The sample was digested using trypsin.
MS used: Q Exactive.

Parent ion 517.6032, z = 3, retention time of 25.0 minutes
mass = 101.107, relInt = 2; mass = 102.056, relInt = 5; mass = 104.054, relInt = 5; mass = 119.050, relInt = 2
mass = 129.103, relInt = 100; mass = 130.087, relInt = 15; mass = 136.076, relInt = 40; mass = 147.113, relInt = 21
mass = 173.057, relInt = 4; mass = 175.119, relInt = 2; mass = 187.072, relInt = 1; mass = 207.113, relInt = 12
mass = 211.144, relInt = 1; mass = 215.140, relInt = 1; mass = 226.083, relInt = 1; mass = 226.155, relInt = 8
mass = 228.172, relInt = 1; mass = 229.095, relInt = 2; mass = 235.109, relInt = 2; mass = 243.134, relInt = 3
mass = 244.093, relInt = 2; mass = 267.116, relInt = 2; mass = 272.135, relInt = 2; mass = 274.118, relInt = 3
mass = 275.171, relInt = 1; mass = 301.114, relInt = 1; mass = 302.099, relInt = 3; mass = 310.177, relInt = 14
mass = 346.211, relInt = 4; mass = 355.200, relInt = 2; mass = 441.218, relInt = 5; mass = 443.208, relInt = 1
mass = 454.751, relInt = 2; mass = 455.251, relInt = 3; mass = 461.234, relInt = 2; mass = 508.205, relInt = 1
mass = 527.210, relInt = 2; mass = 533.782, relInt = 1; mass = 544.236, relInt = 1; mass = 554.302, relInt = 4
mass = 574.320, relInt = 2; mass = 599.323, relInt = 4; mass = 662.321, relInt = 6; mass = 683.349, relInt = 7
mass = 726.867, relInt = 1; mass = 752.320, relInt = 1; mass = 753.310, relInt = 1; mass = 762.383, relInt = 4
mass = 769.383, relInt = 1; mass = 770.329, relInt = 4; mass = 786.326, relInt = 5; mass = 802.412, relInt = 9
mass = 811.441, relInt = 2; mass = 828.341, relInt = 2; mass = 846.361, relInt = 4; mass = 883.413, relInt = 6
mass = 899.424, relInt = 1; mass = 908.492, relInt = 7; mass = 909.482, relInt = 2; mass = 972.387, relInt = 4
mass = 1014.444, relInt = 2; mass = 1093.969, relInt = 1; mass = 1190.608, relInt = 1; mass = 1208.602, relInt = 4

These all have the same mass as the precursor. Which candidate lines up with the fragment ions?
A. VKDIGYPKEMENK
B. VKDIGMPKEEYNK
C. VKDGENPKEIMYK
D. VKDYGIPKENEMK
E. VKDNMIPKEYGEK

C, which is VKDGENPKEIMYK.

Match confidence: 0.99
Peak labels:
- y1-H2O, 129.103
- immonium Y, 136.076
- y1, 147.113
- y1-NH3, 130.087
- y2, 310.177
- y7, 908.492
- y5, 683.349
- y11(2+), 662.321
- immonium M, 104.054
- y3, 441.218
- immonium E, 102.056
- int(PKEIM), 599.323
- y10, 1208.602
- int(PKEIMY), 762.383
- y4, 554.302
- int(DGE), 302.099
- int(PKE), 355.200
- immonium K, 101.107
- y7(2+), 454.751
- y6, 811.441
- b2, 228.172
- int(GEN), 301.114
- b2-NH3, 211.144